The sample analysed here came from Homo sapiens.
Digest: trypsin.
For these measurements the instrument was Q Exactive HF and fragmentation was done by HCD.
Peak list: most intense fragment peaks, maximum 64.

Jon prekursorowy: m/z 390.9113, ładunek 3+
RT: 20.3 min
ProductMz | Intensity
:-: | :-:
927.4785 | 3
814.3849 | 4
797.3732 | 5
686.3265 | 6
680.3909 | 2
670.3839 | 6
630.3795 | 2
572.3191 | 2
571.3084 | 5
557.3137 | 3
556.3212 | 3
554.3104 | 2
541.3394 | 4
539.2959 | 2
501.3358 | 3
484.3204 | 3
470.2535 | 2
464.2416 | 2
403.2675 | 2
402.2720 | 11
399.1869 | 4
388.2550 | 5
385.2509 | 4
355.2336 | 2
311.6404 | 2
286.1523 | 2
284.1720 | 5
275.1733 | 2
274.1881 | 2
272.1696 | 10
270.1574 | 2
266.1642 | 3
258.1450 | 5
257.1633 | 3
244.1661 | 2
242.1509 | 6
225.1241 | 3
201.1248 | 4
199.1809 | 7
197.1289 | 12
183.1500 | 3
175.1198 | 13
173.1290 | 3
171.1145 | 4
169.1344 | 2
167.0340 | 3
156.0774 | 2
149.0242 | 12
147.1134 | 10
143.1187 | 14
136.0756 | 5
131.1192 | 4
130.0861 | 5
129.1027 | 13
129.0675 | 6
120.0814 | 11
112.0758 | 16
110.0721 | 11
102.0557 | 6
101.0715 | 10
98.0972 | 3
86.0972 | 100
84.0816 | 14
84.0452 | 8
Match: KELAQ[+0.9840]VLLQK
Confidence in the match: 75%
Alternative assignments: none
Peak annotations: 86.10 imm L/I; 84.08 imm K-NH3; 129.10 y1-H2O; 147.11 y1; 101.07 imm Q; 84.05 imm E-H2O; 102.06 imm E; 670.38 b6; 130.09 y1-NH3; 258.15 b2; 388.26 y3; 571.31 b5; 257.16 y2-H2O; 484.32 y4-NH3; 501.34 y4; 275.17 y2; 286.15 b5^2; 355.23 internal LLQ